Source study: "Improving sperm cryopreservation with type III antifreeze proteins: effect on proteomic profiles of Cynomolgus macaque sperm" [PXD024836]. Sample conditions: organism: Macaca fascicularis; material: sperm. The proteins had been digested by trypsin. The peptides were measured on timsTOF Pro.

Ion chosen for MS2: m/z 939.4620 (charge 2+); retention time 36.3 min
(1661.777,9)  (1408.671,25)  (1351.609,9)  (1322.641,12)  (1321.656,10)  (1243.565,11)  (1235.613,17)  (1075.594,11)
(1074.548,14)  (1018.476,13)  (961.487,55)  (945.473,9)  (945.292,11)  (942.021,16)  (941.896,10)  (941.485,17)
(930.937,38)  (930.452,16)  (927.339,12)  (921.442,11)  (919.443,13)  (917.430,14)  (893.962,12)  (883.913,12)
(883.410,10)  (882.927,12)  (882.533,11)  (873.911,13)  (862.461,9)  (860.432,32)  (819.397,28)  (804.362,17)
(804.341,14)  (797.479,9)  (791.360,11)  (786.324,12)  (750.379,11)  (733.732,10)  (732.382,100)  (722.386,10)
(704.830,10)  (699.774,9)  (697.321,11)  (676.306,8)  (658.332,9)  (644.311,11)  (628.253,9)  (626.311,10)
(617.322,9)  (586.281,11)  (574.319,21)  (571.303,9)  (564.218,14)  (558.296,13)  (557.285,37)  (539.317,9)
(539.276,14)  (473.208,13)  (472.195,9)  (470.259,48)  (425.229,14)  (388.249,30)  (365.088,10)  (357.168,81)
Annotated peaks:
388.249  y4
574.319  y6 +DA
732.382  y8 +GT
860.432  y9 +Q
961.487  y10 +T
1074.548  y11 +I
1321.656  y13 +SC(+57.02)
1408.671  y14 +S
704.830  y14 2+
882.927  y17 2+ +QDL
357.168  b3 +LQD
470.259  b4 +L
557.285  b5 +S
644.311  b6 +S
804.362  b7 +C(+57.02)
917.430  b8 +I
1018.476  b9 +T
658.332  y7-NH3
873.911  y17-H2O 2+
539.276  b5-H2O
626.311  b6-H2O
786.324  b7-H2O
930.452  precursor-H2O 2+
930.937  precursor-NH3 2+
Peptide: LQDLSSC(+57.02)ITQGTDAAVAK 99%
Mods: carbamidomethylation on C7; Molecular formula: C77H132N22O30S; Error: -5.6 ppm; Bonds covered: 11 of 17; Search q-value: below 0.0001